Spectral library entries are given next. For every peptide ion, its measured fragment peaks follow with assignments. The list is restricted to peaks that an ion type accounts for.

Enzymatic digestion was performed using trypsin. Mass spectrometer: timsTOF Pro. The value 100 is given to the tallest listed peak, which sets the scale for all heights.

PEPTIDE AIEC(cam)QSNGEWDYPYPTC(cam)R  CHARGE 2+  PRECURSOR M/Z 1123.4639
533.249 14 y4
602.261 2 b5
689.289 2 b6
696.307 1 y5
793.365 21 y6
803.334 2 b7
956.425 4 y7
1071.452 2 y8
1175.472 1 b10
1290.505 2 b11
1453.569 3 b12
1932.759 3 y15
2061.802 3 y16
2245.921 100 parent
ID confidence: high, 99%

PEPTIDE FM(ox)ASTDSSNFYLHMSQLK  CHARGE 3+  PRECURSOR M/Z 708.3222
295.108 27 b2
366.143 13 b3
414.210 6 internal-YLH
475.283 28 y4
606.325 47 y5
684.344 15 y11^2+
743.383 100 y6
856.466 59 y7
893.360 11 b9-CH4SO
906.423 20 y16-NH3^2+
1019.533 34 y8
1166.597 38 y9
1454.709 41 y12
1569.746 26 y13
1652.764 33 y14-H2O
1670.778 25 y14
1740.806 12 y15-NH3
1757.811 54 y15
1828.853 96 y16
ID confidence: high, 99%

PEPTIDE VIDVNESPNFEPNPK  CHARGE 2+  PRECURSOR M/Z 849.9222
213.159 6 b2
328.183 25 b3
399.257 20 a4
427.254 14 b4
455.261 28 y4
458.188 16 internal-DVNE
524.276 5 b5-NH3
541.296 15 b5
584.301 12 y5
652.320 21 b6-H2O
653.315 16 b6-NH3
670.341 25 b6
686.319 5 y12^2+
735.331 7 y13-NH3^2+
757.367 20 b7
942.468 100 y8
1029.495 51 y9
1244.569 5 b11
1272.594 15 y11
ID confidence: high, 99%

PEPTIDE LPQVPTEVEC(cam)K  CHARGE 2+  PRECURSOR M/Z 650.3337
228.133 1 internal-QV
307.140 5 y2
310.137 2 internal-PTE-H2O
325.187 9 internal-PQV
328.148 3 internal-PTE
339.200 7 b3
410.273 6 a4
418.178 1 y3-H2O
427.217 4 internal-VPTE
431.703 3 y7^2+
436.185 6 y3
438.268 9 b4
535.251 12 y4
556.257 5 internal-PTEVE
584.776 4 y10-H2O^2+
641.320 3 parent-H2O^2+
664.294 4 y5
716.292 2 internal-PTEVEC(cam)
765.340 8 y6
765.415 2 b7
844.379 4 y7-H2O
862.394 100 y7
961.462 21 y8
993.521 1 b9
1071.516 2 y9-H2O
1072.492 3 y9-NH3
1073.496 3 y9-NH3 iso1
1089.518 7 y9
1169.546 10 y10-NH3
1186.574 33 y10
1299.654 12 parent
ID confidence: high, 99%

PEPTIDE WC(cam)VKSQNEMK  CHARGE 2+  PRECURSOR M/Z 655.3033
347.113 10 b2
389.179 7 y3-H2O
446.184 14 b3
521.240 13 y4
632.270 18 y5-NH3
646.791 27 parent-NH3^2+
718.323 5 y6-H2O
736.330 45 y6
864.424 23 y7
963.502 7 y8
1106.478 6 y9-NH3
1123.525 26 y9
1309.597 100 parent
ID confidence: high, 99%